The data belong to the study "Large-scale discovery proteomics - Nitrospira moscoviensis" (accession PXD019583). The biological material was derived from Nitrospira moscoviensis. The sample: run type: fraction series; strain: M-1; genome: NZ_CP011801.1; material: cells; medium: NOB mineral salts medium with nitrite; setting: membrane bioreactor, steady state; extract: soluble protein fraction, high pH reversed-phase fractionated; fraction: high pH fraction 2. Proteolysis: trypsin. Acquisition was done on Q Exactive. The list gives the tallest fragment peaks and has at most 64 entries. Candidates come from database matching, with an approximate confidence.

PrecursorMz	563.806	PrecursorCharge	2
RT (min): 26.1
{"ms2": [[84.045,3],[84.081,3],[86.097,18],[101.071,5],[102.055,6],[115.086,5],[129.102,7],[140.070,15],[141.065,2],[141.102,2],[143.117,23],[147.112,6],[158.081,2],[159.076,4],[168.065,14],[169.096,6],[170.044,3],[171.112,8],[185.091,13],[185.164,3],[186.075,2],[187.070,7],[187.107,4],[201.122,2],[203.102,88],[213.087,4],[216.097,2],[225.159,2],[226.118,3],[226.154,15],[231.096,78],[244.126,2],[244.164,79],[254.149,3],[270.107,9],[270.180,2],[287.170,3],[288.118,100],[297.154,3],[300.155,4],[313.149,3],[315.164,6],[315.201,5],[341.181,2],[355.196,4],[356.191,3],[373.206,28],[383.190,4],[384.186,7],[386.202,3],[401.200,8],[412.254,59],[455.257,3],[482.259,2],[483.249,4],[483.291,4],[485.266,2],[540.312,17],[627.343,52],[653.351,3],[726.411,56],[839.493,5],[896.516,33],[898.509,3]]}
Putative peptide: TEGIVSGAPAPK (prob. 99%)
Chemical formula: C49H83N13O17
Share of listed intensity explained: 88%
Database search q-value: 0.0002
Source protein: Cytochrome ubiquinol oxidase subunit I (NITMOv2_3643, A0A0K2GGF2)
Labelled peaks: y1 = 147.112; y2 = 244.164; y3 = 315.201; y4 = 412.254; y5 = 483.291; y6 = 540.312; y7 = 627.343; y8 = 726.411; y9 = 839.493; y10 = 896.516; b2 = 231.096; b3 = 288.118; b4 = 401.200; y1-H2O = 129.102; y2-H2O = 226.154; y8-NH3(2+) = 355.196; b2-H2O = 213.087; b3-H2O = 270.107; b4-H2O = 383.190; b5-H2O = 482.259; a2 = 203.102; a4 = 373.206; int(AP-CO) = 141.102; int(GI-CO) = 143.117; int(EG-CO) = 159.076; int(AP) = 169.096; int(GI) = 171.112; int(EG) = 187.070; int(VS) = 187.107; int(SGA) = 216.097; int(GAP) = 226.118; int(VSG) = 244.126; int(GIV) = 270.180; int(GAPA) = 297.154; int(EGI) = 300.155; int(SGAP) = 313.149; int(VSGA) = 315.164; Imm-E-H2O = 84.045; Imm-K-NH3 = 84.081; Imm-L/I = 86.097; Imm-E = 102.055